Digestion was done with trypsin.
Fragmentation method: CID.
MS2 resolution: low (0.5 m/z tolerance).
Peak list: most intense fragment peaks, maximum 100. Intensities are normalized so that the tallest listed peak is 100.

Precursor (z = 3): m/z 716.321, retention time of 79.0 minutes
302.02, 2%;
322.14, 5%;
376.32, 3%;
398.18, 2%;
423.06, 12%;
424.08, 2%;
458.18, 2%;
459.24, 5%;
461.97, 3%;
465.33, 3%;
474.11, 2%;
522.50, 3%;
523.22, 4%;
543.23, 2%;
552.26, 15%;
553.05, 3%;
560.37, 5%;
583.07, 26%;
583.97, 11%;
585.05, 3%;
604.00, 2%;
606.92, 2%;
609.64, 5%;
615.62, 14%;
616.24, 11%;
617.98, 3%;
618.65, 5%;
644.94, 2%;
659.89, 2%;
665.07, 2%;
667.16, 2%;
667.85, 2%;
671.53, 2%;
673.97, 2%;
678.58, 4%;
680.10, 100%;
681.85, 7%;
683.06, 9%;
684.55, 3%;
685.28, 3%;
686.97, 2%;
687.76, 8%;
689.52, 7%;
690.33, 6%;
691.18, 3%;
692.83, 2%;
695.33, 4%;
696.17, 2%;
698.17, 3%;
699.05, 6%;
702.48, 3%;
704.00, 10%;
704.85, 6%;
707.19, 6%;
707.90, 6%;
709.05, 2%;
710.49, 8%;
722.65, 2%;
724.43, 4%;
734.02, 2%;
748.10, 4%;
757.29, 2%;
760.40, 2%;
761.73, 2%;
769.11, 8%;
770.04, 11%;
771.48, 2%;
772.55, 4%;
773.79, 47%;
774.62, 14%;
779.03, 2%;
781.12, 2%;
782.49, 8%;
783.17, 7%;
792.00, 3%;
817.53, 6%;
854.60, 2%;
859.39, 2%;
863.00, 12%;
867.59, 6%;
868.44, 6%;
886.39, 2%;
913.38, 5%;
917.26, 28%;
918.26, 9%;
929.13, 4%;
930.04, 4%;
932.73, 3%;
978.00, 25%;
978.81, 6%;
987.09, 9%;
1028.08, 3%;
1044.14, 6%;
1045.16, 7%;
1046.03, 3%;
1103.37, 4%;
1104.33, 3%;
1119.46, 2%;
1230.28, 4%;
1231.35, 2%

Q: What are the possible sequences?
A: (+229.16)-PAADEGFWDC(+57.02)SVC(+57.02)TFR
Match confidence: almost certain

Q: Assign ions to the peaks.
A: 423.06 (y3) | 583.07 (y4) | 769.11 (y6) | 929.13 (y7) | 1044.14 (y8) | 522.50 (y8^2) | 1230.28 (y9) | 615.62 (y9^2) | 770.04 (b6) | 917.26 (b7) | 1103.37 (b8) | 552.26 (b8^2) | 863.00 (b13^2) | 987.09 (b15^2) | 680.10 (y10-H2O^2) | 773.79 (b12-H2O^2) | 978.00 (b15-H2O^2) | 424.08 (y3 M+1) | 918.26 (b7 M+1) | 1104.33 (b8 M+1) | 1231.35 (y9 M+1)

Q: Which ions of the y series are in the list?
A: y3, y4, y6, y7, y8 and y9.

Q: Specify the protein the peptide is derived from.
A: RING1 and YY1-binding protein (Rybp, Q8CCI5), residues 18 to 33.

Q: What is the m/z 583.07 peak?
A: Assignment for m/z 583.07: y4, i.e. the last 4 residues (CTFR), charge 1+.

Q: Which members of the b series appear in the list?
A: b6, b7, b8, b13 and b15.